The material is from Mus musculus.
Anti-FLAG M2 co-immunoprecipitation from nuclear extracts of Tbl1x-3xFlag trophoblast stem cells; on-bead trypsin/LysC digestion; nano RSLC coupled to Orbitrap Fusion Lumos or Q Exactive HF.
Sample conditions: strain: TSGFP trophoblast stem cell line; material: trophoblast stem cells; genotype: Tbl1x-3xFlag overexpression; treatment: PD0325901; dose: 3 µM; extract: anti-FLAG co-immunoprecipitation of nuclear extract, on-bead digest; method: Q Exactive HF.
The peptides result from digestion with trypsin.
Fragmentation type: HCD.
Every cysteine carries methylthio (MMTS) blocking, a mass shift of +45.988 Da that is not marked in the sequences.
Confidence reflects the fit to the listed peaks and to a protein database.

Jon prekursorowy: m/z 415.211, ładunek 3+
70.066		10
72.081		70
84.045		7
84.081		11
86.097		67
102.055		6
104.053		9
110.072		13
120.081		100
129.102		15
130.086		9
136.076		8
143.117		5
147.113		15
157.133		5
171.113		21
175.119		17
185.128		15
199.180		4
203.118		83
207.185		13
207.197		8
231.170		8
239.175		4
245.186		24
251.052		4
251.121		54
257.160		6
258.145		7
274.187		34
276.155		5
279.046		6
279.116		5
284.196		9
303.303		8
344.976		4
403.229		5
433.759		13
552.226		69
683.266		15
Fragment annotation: 147.113 (y1 +K), 276.155 (y2 +E), 433.759 (y7^2+), 129.102 (y1-H2O), 130.086 (y1-NH3), 258.145 (y2-H2O), 72.081 (Imm-V), 84.045 (Imm-E-H2O), 84.081 (Imm-K-NH3), 86.097 (Imm-L/I), 102.055 (Imm-E), 110.072 (Imm-H)
First choice: VCEHLNLLEK 90%
Mods: only the fixed ones
Explained intensity: 30%
Bond coverage: 3 of 9
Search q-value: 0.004
Stretches of unproven order: V1-E3, H4-L8